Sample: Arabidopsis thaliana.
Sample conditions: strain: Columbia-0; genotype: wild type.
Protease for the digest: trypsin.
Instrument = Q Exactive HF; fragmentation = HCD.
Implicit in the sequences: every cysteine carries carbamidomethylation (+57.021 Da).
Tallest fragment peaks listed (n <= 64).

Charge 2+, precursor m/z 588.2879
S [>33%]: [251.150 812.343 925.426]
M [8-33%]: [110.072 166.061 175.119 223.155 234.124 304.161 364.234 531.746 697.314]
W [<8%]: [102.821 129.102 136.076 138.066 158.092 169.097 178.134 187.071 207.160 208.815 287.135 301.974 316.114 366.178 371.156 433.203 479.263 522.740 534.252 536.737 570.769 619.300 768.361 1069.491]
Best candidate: LHLDYTEER [very high]
Modifications: none | Theoretical neutral mass: 1174.5619 Da | Intensity explained: 78% | Observed mass: 1174.561 Da
Identified fragments: 110.072 [immonium H]; 136.076 [immonium Y]; 158.092 [y1-NH3]; 175.119 [y1]; 223.155 [a2]; 251.150 [b2]; 287.135 [y2-NH3]; 304.161 [y2]; 364.234 [b3]; 366.178 [internal HLD]; 433.203 [y3]; 479.263 [b4]; 522.740 [y8-H2O²⁺]; 531.746 [y8²⁺]; 534.252 [y4]; 697.314 [y5]; 812.343 [y6]; 925.426 [y7]